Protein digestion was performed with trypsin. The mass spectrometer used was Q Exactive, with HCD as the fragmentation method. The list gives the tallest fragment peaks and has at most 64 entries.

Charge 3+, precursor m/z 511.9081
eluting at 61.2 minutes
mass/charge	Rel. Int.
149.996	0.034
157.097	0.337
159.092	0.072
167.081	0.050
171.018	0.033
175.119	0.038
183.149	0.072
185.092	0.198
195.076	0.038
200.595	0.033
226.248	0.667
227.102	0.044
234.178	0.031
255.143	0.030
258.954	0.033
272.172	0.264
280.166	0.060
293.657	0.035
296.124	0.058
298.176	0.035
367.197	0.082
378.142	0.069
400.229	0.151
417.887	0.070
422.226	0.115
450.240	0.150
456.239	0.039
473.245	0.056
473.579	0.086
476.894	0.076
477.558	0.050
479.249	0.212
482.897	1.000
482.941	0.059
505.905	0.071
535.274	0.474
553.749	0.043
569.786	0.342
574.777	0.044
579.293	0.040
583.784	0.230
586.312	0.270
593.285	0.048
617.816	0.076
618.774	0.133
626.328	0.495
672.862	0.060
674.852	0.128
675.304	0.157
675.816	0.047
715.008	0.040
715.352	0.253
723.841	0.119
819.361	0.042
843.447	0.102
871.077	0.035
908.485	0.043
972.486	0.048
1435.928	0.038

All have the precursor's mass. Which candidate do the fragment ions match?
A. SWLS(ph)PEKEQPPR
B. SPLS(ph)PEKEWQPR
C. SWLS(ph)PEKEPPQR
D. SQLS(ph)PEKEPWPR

B fits best. Matched b and y ions: 4 for A, 15 for B, 4 for C and 3 for D.

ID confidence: almost certain, 99%
Explained peaks: a2 at 157.097 | immonium W at 159.092 | b2-18 at 167.081 | y1 at 175.119 | b2 at 185.092 | int(PE) at 227.102 | y2-17 at 255.143 | y2 at 272.172 | b3-18 at 280.166 | y4^2 at 293.657 | b3 at 298.176 | b4-98 at 367.197 | int(PLS(ph)) at 378.142 | y3 at 400.229 | y6^2 at 422.226 | parent-98^3 at 479.249 | y11^3 at 482.897 | parent-18^3 at 505.905 | y8^2 at 535.274 | y9-98^2 at 569.786 | y4 at 586.312 | b6-98 at 593.285 | y9^2 at 618.774 | y10-98^2 at 626.328 | y11-98^2 at 674.852 | y5 at 715.352 | y11^2 at 723.841 | b7 at 819.361 | y6 at 843.447 | y7 at 972.486